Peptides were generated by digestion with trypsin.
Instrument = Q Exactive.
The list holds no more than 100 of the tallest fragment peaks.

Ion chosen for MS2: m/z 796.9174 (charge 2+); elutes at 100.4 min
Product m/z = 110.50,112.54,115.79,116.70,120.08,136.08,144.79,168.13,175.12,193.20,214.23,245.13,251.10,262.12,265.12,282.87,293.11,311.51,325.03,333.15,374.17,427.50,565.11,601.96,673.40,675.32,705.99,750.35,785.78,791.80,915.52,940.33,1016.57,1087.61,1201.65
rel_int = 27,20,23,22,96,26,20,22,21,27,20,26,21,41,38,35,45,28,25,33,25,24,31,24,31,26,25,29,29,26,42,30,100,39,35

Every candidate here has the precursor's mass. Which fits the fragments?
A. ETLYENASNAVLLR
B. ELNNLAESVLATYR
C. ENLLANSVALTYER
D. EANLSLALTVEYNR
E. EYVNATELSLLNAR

E = EYVNATELSLLNAR. Matches among the b and y ions: 1 for A, 1 for B, 1 for C, 1 for D and 7 for E.

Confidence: 99%
Peak labels:
- y1, 175.12
- y6, 673.40
- y8, 915.52
- y9, 1016.57
- y10, 1087.61
- y11, 1201.65
- b2, 293.11
- b3-H2O, 374.17
- a2, 265.12
- imm. Y, 136.08